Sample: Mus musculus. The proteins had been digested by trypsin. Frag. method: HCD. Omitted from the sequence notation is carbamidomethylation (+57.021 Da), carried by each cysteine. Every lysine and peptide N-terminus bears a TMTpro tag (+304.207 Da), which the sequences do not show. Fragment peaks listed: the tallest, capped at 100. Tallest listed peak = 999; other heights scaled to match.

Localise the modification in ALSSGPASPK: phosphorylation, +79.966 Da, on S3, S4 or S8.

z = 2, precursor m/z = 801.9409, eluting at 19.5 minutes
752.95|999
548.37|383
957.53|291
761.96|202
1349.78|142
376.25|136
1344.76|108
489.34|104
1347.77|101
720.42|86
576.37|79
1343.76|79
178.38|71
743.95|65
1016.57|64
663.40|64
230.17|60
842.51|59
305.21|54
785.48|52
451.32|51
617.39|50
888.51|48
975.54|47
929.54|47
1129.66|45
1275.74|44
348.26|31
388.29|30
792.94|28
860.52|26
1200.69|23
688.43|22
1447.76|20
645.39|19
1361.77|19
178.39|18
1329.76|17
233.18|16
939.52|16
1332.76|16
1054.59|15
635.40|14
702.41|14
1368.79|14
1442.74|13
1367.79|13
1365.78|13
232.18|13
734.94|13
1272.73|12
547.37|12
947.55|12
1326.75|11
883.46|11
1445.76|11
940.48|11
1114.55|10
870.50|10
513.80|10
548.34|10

Evidence: b4 at 663.40, b5 at 720.42 and b7 at 888.51. Fits S8. Does not fit S4. With the modification on S8 there is a fit to b3 at 576.37, b4 at 663.40 and b5 at 720.42; with it on S3 there is not. The site is S8, and the peptide is written ALSSGPAS[Phospho]PK.

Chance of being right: 0.99
Peak annotations:
tag ion	305.21
a1	348.26
b1	376.25
y1	451.32
b2	489.34
y2	548.37
b3	576.37
y3-H3PO4	617.39
a4	635.40
b4-H2O	645.39
b4	663.40
y4-H3PO4	688.43
b5-H2O	702.41
b5	720.42
prec-H3PO4++	752.95
y5-H3PO4	785.48
prec-H2O++	792.94
y6-H3PO4	842.51
a7	860.52
b7-H2O	870.50
y5	883.46
b7	888.51
y7-H3PO4	929.54
y6	940.48
b8-H3PO4	957.53
y8-H3PO4	1016.57
b9-H3PO4	1054.59
y8	1114.55
y9-H3PO4	1129.66